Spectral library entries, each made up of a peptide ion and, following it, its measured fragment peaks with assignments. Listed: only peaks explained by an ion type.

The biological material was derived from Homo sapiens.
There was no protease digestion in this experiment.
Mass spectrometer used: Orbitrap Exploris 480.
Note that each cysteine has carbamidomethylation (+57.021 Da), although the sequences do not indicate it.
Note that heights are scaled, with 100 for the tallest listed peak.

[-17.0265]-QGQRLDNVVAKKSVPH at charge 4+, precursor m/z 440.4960
156.08	40	y1
227.11	38	b4++
235.12	18	y2-H2O
253.13	59	y2
297.12	17	b3
383.73	42	y7++
433.27	100	y8++
436.19	20	b4-NH3
453.22	89	b4
482.80	30	y9++
539.82	31	y10++
549.28	27	b5-NH3
566.30	28	b5
567.32	38	y5
588.32	19	b11-NH3++
681.33	30	b6
695.42	18	y6
766.47	20	y7
795.38	52	b7
Probability correct: 0.99

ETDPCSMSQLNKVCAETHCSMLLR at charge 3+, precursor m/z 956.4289
102.06	6	a1
110.07	5	immonium H
175.12	8	y1
213.09	7	b2-H2O
231.10	4	b2
258.09	10	internal PC
328.11	8	b3-H2O
346.13	5	b3
458.73	6	y7++
509.25	6	y8++
619.36	5	y5
689.31	7	y11++
738.85	5	y12++
779.40	12	y6
802.89	6	y13++
821.27	5	b7
841.39	100	y21+++
859.92	11	y14++
879.74	17	y22+++
916.45	20	y7
950.43	49	precursor-H2O+++
980.49	6	y16++
1017.49	10	y8
1024.00	26	y17++
1089.52	13	y18++
1133.04	23	y19++
1146.54	7	y9
1213.05	13	y20++
1217.58	8	y10
1261.59	28	y21++
1377.61	13	y11
1476.68	4	y12
Probability correct: 0.99

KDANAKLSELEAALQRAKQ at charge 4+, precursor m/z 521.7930
101.07	9	immonium Q
102.05	11	immonium E
130.05	14	y1-NH3
147.08	31	y1
217.08	7	internal SE
243.13	7	internal EL
330.16	5	internal LSE
362.21	5	b7-H2O++
362.70	8	b7-NH3++
371.22	9	b7++
372.23	7	y6++
407.75	7	y7++
412.18	5	b4-NH3
443.27	11	y8++
479.25	5	b9++
483.22	10	b5-NH3
484.30	7	y4-H2O
500.24	10	b5
502.31	5	y4
507.79	10	y9++
517.28	10	precursor-H2O++++
517.54	97	precursor-NH3++++
517.79	100	precursor-NH3++++ isotope
535.79	6	b10++
564.33	16	y10++
600.32	9	b11++
613.33	9	y5-NH3
614.35	14	y17+++
627.32	5	b12-NH3++
628.34	15	b6
628.85	10	y11++
630.37	20	y5
635.84	10	b12++
646.70	13	b18+++
652.69	39	y18+++
671.36	8	b13++
672.37	40	y12++
728.91	19	y13++
743.46	17	y6
814.49	13	y7
868.50	8	y8-NH3
885.53	10	y8
905.50	6	b17++
Probability correct: 0.99

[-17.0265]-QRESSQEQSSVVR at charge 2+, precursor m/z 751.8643
102.06	20	immonium E
175.12	100	y1
251.11	12	b2-NH3
257.16	21	y2-NH3
268.14	24	b2
274.19	13	y2
380.16	14	b3-NH3
460.29	12	y4
547.32	19	y5
675.38	42	y6
699.31	15	b6
742.86	77	precursor-H2O++
743.35	90	precursor-NH3++
804.42	23	y7
828.34	35	b7
932.47	14	y8
956.41	18	b8
1019.49	14	y9
1106.56	27	y10
1130.47	12	b10
1229.56	30	b11
1235.59	32	y11
1328.61	53	b12
Probability correct: 0.99

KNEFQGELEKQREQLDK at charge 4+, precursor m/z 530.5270
101.07	17	immonium Q
102.06	25	immonium E
120.08	34	immonium F
129.10	72	y1-H2O
130.09	12	y1-NH3
147.11	19	y1
187.07	7	internal GE
216.10	8	internal NE-CO
244.09	10	internal NE
262.14	10	y2
372.19	11	b3
429.57	16	y10+++
491.60	7	y12+++
502.23	9	b4-NH3
519.26	18	b4
522.80	15	y8++
526.03	9	precursor-H2O++++
526.27	100	precursor-NH3++++
526.52	90	precursor-NH3++++ isotope
578.31	7	y9-H2O++
578.81	7	y9-H2O++ isotope
587.31	31	y9++
626.32	9	y15+++
643.86	39	y10++
647.31	10	b5
658.33	21	b16+++
658.67	34	b16+++ isotope
664.33	37	y16+++
704.34	9	b6
708.37	13	y11++
727.88	12	y12-H2O++
736.89	75	y12++
792.42	14	y13-NH3++
800.92	10	y13++
816.36	7	b7-NH3
833.37	12	b7
874.46	16	y14++
Probability correct: 0.99